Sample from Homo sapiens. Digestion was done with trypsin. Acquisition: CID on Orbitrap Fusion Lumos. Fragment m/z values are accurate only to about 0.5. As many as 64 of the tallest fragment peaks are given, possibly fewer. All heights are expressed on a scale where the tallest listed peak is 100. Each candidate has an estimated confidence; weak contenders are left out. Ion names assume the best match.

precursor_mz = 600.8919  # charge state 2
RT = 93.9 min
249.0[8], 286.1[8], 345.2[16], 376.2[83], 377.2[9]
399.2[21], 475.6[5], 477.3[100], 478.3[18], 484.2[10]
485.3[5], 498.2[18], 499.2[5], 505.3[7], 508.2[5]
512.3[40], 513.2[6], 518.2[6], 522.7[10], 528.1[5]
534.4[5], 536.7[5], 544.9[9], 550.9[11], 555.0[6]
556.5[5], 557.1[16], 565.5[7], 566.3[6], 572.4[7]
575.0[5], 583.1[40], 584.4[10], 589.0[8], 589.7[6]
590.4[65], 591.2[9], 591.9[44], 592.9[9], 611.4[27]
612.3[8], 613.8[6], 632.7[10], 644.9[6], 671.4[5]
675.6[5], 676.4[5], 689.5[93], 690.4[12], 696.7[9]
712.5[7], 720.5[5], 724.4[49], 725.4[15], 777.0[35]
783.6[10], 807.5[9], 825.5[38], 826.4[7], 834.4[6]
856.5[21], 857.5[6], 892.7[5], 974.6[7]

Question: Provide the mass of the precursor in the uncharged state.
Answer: M = (m/z − 1.00728) × 2 = 1199.769 Da.

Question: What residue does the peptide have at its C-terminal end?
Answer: It is lysine (K).

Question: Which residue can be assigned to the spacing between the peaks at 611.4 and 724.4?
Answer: For a gap of 113.0, the match is leucine or isoleucine (L/I), with residue mass 113.1.

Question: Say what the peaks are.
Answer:
376.2 y1
477.3 y2
590.4 y3
689.5 y4
345.2 y4++
974.6 y7
399.2 b4
512.3 b5
611.4 b6
724.4 b7
825.5 b8
572.4 y3-H2O
671.4 y4-H2O
807.5 b8-H2O
591.9 precursor-H2O++
377.2 y1 iso1
478.3 y2 iso1
513.2 b5 iso1
591.2 y3 iso1
612.3 b6 iso1
690.4 y4 iso1
725.4 b7 iso1
826.4 b8 iso1

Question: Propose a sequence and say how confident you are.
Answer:
- LIDGIVLTK(+229.16) (firm)